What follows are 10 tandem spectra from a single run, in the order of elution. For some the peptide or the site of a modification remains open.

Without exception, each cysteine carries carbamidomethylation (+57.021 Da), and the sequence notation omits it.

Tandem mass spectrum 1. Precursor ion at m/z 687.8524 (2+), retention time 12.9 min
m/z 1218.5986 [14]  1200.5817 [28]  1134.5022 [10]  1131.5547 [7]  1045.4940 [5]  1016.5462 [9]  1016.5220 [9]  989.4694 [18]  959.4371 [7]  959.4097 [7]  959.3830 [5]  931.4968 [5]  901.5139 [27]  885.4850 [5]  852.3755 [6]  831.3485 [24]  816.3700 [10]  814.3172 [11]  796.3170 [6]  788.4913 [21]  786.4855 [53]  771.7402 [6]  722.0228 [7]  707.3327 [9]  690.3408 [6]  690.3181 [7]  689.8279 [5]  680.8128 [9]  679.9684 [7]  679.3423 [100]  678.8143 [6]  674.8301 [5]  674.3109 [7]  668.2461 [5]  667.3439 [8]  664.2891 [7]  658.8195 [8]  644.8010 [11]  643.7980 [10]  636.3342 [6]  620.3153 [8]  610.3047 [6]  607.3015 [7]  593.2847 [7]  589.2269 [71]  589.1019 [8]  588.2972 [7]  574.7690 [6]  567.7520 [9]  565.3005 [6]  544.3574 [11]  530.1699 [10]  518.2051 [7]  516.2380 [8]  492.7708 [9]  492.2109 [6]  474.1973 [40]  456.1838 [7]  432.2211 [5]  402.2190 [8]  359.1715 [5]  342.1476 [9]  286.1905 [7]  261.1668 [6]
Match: RSDDDIEQLKR (confidence 99%)
Chemical formula: C55H95N19O22
Intensity explained: 54%
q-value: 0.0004
Residues whose order the peaks leave open: I6-E7, L9-K10
Explained peaks: y2-NH3 286.1905, b3-NH3 342.1476, b3 359.1715, b4-H2O 456.1838, b4 474.1973, y4 544.3574, b5 589.2269, parent-NH3²⁺ 679.3423, y6 786.4855, b7-NH3 814.3172, b7 831.3485, y7 901.5139, b8 959.4097, y8 1016.5462, y9 1131.5547, b10 1200.5817, y10 1218.5986

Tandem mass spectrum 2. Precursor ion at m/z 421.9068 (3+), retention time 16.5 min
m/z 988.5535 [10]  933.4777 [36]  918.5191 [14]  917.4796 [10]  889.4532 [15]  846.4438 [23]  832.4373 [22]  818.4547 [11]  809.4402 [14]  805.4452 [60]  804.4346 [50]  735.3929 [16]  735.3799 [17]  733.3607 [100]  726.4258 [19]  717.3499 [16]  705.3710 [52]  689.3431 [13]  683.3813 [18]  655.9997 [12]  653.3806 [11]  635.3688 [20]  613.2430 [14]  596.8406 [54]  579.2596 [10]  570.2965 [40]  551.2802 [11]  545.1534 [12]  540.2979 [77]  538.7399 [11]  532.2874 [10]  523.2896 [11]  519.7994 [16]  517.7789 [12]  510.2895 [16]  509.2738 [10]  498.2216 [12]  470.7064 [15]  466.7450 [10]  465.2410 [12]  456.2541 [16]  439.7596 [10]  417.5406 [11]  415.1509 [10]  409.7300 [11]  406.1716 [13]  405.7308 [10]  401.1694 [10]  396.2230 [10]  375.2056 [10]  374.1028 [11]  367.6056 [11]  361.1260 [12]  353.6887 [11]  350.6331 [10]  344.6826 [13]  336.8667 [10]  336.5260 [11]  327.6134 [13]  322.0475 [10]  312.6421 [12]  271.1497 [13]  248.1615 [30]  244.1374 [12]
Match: ALNRPTTYVTK (confidence 99%)
Chemical formula: C56H94N16O17
Intensity explained: 20%
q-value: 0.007
Residues whose order the peaks leave open: N3-R4, P5-T6, T10-K11
Explained peaks: y2 248.1615, y7-H2O²⁺ 396.2230, y4 510.2895, y9²⁺ 540.2979, y10²⁺ 596.8406, b6-H2O 635.3688, b6 653.3806, y7 809.4402, b8 917.4796

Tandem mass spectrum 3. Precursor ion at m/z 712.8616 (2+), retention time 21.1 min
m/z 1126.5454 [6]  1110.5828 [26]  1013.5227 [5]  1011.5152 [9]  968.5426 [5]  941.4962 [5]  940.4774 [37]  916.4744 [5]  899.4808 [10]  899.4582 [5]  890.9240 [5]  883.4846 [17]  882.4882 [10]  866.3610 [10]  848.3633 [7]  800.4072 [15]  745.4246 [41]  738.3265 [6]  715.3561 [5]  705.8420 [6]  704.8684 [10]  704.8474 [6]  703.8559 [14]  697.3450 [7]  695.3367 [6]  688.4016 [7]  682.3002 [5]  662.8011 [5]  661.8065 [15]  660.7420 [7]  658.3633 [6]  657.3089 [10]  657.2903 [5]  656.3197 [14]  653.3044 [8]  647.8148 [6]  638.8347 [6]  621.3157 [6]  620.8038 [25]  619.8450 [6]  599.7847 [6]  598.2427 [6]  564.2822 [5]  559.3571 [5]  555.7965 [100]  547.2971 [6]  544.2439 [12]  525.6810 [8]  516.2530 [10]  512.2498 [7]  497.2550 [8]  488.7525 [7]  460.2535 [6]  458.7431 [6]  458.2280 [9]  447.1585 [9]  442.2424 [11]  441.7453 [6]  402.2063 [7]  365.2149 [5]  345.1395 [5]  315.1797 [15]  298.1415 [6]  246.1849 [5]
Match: LANDEHGELATVR (confidence 99%)
Chemical formula: C59H97N19O22
Intensity explained: 25%
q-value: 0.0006
Residues whose order the peaks leave open: L9-R13
Explained peaks: y8²⁺ 441.7453, y9-H2O²⁺ 497.2550, y5 559.3571, y11²⁺ 620.8038, y12-NH3²⁺ 647.8148, y12²⁺ 656.3197, y6 688.4016, parent-H2O²⁺ 703.8559, y7 745.4246, b8-H2O 848.3633, b8 866.3610, y8 882.4882, y9 1011.5152, y10 1126.5454

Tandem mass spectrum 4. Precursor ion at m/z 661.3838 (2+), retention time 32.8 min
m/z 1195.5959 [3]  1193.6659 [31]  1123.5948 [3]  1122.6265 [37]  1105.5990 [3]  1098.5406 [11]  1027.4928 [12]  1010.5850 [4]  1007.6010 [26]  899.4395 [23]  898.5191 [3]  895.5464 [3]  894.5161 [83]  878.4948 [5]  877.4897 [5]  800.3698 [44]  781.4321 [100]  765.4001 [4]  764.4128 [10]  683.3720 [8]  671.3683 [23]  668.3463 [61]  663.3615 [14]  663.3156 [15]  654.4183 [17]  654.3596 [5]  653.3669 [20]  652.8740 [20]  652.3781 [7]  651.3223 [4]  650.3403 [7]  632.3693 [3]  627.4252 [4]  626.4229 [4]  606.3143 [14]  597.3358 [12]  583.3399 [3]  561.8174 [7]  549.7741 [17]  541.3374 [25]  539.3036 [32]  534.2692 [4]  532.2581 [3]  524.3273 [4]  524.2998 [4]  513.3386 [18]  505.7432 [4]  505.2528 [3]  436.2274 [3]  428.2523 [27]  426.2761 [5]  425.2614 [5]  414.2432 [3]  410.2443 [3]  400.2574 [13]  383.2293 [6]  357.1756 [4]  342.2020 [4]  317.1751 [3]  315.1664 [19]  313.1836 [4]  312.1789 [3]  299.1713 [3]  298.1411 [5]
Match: KADILLENLHR (confidence 99%)
Chemical formula: C58H100N18O17
Intensity explained: 68%
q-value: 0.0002
Residues whose order the peaks leave open: H10-R11
Explained peaks: b3-NH3 298.1411, y2 312.1789, b3 315.1664, internal DIL 342.2020, internal LEN 357.1756, b7-H2O²⁺ 383.2293, a4 400.2574, b4-H2O 410.2443, y3 425.2614, b4 428.2523, a5 513.3386, y4 539.3036, b5 541.3374, y9²⁺ 561.8174, y10²⁺ 597.3358, a6 626.4229, y5-H2O 650.3403, y5-NH3 651.3223, parent-H2O²⁺ 652.3781, parent-NH3²⁺ 652.8740, b6 654.4183, y5 668.3463, y6-NH3 764.4128, y6 781.4321, y7-NH3 877.4897, y7 894.5161, y8 1007.6010, b9 1010.5850, y9-NH3 1105.5990, y9 1122.6265, y10 1193.6659

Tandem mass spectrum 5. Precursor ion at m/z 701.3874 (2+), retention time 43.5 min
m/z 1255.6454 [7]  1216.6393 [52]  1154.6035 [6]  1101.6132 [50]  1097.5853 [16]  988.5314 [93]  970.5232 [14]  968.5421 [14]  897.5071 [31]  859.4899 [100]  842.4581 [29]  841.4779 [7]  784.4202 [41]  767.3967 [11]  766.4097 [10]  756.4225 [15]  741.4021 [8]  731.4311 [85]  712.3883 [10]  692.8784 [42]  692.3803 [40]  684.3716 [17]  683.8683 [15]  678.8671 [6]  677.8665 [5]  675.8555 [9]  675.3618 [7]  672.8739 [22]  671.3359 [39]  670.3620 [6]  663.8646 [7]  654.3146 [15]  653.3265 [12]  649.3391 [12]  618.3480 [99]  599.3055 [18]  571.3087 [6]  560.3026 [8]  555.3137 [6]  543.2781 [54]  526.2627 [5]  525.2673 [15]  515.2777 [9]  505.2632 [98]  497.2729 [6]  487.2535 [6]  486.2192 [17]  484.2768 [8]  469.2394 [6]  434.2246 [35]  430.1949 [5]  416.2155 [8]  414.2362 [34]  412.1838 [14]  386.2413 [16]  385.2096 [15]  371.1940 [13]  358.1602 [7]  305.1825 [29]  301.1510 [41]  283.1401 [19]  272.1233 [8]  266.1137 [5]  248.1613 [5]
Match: GKDLEQIIAEGTK (confidence 50%) or GKDIEQIIAEGTK (confidence 50%)
Explained peaks, taking the likeliest candidate: y2 248.1613, b3-H2O 283.1401, b3 301.1510, y3 305.1825, internal DLE 358.1602, internal LEQ 371.1940, a4 386.2413, b4 414.2362, y4-H2O 416.2155, y4 434.2246, internal LEQI 484.2768, internal DLEQ 486.2192, y5-H2O 487.2535, y5 505.2632, b5-H2O 525.2673, b5 543.2781, y6 618.3480, b6-H2O 653.3265, b6-NH3 654.3146, y12-H2O²⁺ 663.8646, b6 671.3359, y12²⁺ 672.8739, parent-H2O²⁺ 692.3803, parent-H2O²⁺+i 692.8784, y7 731.4311, a7 756.4225, b7-H2O 766.4097, b7-NH3 767.3967, b7 784.4202, y8-H2O 841.4779, y8-NH3 842.4581, y8 859.4899, b8 897.5071, b9 968.5421, y9-H2O 970.5232, y9 988.5314, b10 1097.5853, y10 1101.6132, b11 1154.6035, y11 1216.6393, b12 1255.6454

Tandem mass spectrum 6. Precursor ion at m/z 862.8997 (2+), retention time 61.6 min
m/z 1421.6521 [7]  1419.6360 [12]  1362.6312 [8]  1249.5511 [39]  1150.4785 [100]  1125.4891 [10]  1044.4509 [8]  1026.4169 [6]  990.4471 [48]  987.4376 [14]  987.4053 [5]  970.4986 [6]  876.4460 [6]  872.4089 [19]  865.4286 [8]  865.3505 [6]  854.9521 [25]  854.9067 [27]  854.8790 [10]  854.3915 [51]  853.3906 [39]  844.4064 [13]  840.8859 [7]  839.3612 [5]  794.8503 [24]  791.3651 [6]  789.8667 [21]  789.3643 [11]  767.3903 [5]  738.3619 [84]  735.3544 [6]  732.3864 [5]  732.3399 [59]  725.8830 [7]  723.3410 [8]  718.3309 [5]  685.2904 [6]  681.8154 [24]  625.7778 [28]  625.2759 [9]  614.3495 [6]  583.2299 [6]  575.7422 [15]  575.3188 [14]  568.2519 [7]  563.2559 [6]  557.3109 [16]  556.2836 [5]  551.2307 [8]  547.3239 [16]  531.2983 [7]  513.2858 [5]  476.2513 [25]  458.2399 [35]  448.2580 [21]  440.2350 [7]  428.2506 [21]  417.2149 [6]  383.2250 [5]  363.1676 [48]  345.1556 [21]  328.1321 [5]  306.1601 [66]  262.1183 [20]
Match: FNTLVCHDGLFDMR (confidence 99%)
Chemical formula: C75H113N21O22S2
Intensity explained: 74%
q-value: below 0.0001
Residues whose order the peaks leave open: F11-D12, M13-R14
Explained peaks: b2 262.1183, y2 306.1601, b3-H2O 345.1556, b3 363.1676, internal NTLV 428.2506, a4 448.2580, b4-H2O 458.2399, b4 476.2513, a5 547.3239, y4-NH3 551.2307, b5-H2O 557.3109, y4 568.2519, b5 575.3188, y9²⁺ 575.7422, y10²⁺ 625.2759, y11²⁺ 681.8154, y12-H2O²⁺ 723.3410, y12²⁺ 732.3399, b6 735.3544, y6 738.3619, y13²⁺ 789.3643, y7 853.3906, parent-NH3²⁺ 854.3915, b7 872.4089, b8 987.4376, y8 990.4471, b9 1044.4509, y9 1150.4785, y10 1249.5511, y11 1362.6312, b12 1419.6360

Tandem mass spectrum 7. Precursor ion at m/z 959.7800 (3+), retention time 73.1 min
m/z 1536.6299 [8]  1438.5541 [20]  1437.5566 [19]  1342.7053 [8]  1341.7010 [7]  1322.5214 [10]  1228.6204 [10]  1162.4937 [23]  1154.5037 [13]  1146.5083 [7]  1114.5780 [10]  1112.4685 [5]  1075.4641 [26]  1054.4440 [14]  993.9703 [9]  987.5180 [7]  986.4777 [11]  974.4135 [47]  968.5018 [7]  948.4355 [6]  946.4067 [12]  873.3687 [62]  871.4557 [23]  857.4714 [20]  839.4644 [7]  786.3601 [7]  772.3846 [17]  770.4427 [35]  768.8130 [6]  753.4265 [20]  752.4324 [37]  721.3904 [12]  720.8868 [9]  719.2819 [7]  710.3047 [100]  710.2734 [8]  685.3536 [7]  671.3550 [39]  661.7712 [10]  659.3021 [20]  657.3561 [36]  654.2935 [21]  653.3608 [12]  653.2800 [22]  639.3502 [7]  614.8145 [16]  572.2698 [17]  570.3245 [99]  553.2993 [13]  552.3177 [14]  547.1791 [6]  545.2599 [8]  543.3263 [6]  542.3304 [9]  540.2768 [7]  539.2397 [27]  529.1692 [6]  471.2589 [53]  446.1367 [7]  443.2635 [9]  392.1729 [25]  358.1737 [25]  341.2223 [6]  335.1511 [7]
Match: TQQLVSLSEQNLVDCSTTYGNFGCR (confidence 99%)
Chemical formula: C119H189N35O44S2
Intensity explained: 74%
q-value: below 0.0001
Residues whose order the peaks leave open: T1-Q3, C24-R25
Explained peaks: y2 335.1511, b3 358.1737, y3 392.1729, a4 443.2635, b4 471.2589, y4 539.2397, a5 542.3304, b5-H2O 552.3177, b5-NH3 553.2993, b5 570.3245, b6-H2O 639.3502, y5 653.2800, b6 657.3561, y11²⁺ 661.7712, y12-H2O²⁺ 710.2734, y6 710.3047, y12²⁺ 719.2819, b7-H2O 752.4324, y13²⁺ 768.8130, b7 770.4427, b8-H2O 839.4644, b8 857.4714, y7 873.3687, y16²⁺ 946.4067, b9-H2O 968.5018, y8 974.4135, y18²⁺ 1054.4440, y9 1075.4641, b10 1114.5780, y20²⁺ 1154.5037, y10 1162.4937, b11 1228.6204, y11 1322.5214, b12 1341.7010, b12+i 1342.7053, y12 1437.5566, y12+i 1438.5541, y13 1536.6299

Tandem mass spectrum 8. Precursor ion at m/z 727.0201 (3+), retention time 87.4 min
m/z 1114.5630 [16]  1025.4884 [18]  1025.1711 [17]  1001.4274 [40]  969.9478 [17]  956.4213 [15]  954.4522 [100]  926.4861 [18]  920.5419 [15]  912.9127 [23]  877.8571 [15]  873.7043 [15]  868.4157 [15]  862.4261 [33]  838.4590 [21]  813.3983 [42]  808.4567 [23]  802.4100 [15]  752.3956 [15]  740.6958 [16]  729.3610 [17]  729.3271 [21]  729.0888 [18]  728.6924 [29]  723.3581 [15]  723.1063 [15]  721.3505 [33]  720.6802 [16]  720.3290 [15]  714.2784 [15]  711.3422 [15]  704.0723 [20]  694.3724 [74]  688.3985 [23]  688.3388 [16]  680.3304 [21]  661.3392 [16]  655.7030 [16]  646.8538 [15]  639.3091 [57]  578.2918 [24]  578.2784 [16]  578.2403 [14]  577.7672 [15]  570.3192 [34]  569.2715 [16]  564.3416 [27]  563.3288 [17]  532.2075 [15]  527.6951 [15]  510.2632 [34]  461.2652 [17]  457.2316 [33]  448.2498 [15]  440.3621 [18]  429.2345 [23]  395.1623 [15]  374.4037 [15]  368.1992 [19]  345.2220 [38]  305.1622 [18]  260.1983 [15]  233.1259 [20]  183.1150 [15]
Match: LDDIINELNNASDLESTFR (confidence 99%)
Chemical formula: C92H147N25O36
Intensity explained: 29%
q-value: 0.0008
Residues whose order the peaks leave open: L1-I4, N6-E7, S12-D13, S16-R19
Explained peaks: y2-NH3 305.1622, a4 429.2345, b4 457.2316, y4 510.2632, b5 570.3192, y5 639.3091, parent-NH3³⁺ 721.3505, y6 752.3956, b7 813.3983, b8 926.4861, y8 954.4522, y9 1025.4884

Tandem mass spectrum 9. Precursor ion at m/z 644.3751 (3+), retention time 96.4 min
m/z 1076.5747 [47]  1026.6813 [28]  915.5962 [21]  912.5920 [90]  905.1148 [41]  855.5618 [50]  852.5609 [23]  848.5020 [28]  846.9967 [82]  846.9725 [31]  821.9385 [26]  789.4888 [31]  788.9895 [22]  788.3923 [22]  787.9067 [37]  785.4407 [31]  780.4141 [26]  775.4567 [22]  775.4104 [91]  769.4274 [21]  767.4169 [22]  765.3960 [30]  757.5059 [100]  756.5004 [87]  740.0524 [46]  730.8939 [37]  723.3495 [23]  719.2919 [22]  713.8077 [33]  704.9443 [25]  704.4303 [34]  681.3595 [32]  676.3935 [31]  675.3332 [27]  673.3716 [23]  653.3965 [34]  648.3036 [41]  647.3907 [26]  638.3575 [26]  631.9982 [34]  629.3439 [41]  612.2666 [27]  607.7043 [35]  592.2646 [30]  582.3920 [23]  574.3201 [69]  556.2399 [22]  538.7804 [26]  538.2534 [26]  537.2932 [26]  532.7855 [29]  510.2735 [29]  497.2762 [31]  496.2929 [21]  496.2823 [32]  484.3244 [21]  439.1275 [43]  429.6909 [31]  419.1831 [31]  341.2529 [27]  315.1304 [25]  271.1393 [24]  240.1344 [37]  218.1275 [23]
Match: [-17.0265]-QKDGILHMLGVIGNVLIK (confidence 90%)
Chemical formula: C88H151N23O23S
Intensity explained: 27%
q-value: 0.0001
Residues whose order the peaks leave open: Q1-K2, G4-L6, M8-L9, I12-G13, N14-K18
Explained peaks: b2 240.1344, internal GNV 271.1393, b9²⁺ 510.2735, b10²⁺ 538.7804, b6 638.3575, y12²⁺ 647.3907, b13²⁺ 673.3716, y7 756.5004, b7 775.4104, y15²⁺ 788.9895, y15²⁺+i 789.4888, y8 855.5618, y9 912.5920, b10 1076.5747

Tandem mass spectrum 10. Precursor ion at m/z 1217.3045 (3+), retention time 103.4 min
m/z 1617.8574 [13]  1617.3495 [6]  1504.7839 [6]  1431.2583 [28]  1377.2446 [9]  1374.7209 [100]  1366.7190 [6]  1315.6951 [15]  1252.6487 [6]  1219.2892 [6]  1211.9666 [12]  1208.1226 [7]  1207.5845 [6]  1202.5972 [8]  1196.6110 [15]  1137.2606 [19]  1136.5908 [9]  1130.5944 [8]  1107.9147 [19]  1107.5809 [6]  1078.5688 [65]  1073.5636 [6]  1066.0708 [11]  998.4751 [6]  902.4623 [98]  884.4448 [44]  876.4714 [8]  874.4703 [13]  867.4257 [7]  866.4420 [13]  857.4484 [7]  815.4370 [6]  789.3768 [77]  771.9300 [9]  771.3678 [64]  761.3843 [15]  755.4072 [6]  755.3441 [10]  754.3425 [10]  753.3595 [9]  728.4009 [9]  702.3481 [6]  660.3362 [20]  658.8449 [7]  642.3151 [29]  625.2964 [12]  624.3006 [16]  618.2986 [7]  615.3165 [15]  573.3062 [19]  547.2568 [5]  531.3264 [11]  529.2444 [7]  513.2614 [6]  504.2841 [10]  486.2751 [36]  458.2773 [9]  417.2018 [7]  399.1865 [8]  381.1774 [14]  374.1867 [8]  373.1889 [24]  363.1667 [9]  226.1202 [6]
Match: EISSPQFLPFLMEYQNAILIIEDAENIIKDR (confidence 90%)
Chemical formula: C166H261N39O51S
Intensity explained: 61%
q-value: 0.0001
Residues whose order the peaks leave open: E1-I2, P5-Q6, P9-F10, L11-M12, Y14-I20, D23-I27, I28-R31
Explained peaks: internal PQ 226.1202, internal PQF 373.1889, b4-H2O 399.1865, b4 417.2018, y4 531.3264, internal PFLME 618.2986, b6-H2O 624.3006, b6 642.3151, a7 761.3843, b7-H2O 771.3678, b7 789.3768, a8 874.4703, b8-H2O 884.4448, b8 902.4623, y18²⁺ 1066.0708, y9 1073.5636, y28³⁺ 1107.5809, y28³⁺+i 1107.9147, y19²⁺ 1130.5944, y29³⁺ 1136.5908, y10 1202.5972, y21²⁺ 1252.6487, y11 1315.6951, y23²⁺ 1374.7209, y24²⁺ 1431.2583, y25²⁺ 1504.7839, y27²⁺ 1617.3495, y27²⁺+i 1617.8574

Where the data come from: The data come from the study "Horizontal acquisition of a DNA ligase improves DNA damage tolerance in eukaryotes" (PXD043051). Source species: Adineta vaga. Conditions of this sample: material: whole animal soluble protein extract. Enzyme used for proteolysis: trypsin. Mass spectrometer: timsTOF Pro.